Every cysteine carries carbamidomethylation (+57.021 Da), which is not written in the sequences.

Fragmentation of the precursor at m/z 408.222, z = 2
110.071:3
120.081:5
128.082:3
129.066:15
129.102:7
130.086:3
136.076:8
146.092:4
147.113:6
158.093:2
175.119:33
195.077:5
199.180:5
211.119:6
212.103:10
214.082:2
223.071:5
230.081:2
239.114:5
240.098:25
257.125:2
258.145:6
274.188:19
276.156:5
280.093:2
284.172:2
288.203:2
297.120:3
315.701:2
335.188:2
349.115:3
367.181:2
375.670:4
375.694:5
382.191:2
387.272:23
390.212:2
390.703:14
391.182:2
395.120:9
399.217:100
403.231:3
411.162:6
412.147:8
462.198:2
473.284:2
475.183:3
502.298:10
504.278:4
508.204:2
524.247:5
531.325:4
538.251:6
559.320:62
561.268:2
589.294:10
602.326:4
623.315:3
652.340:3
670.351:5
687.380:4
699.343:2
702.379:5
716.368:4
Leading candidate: QQGDLVR, probability 0.99
Mods: none
Elemental formula: C33H58N12O12
Theoretical neutral mass: 814.4297 Da
Cleavages seen: 6 of 6
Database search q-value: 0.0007
Protein match: Glycine--tRNA ligase (GARS1, P41250)
Protein's organism: Homo sapiens
Fragment assignments: 399.217 = precursor-18^2, 559.320 = y5, 175.119 = y1, 240.098 = b2-17, 387.272 = y3, 274.188 = y2, 502.298 = y4, 412.147 = b4-17, 411.162 = b4-18, 670.351 = y6-17, 239.114 = b2-18, 524.247 = b5-18, 687.380 = y6, 297.120 = b3-17, 623.315 = b6-18, 158.093 = y1-17, 335.188 = y6-18^2, 257.125 = b2

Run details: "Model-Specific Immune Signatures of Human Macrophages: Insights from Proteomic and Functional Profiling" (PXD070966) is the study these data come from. The sample under study is from Homo sapiens. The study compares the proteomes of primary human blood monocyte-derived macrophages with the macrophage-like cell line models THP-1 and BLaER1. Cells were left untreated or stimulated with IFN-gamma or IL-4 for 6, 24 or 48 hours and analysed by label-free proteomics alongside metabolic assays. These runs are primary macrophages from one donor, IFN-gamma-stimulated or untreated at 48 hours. The sample: material: PBMC-derived macrophages; treatment: untreated; time: 48 h; medium: RPMI-1640 with 5% human serum and M-CSF. Protein cleavage by trypsin. Measured on Orbitrap Exploris 480 (HCD).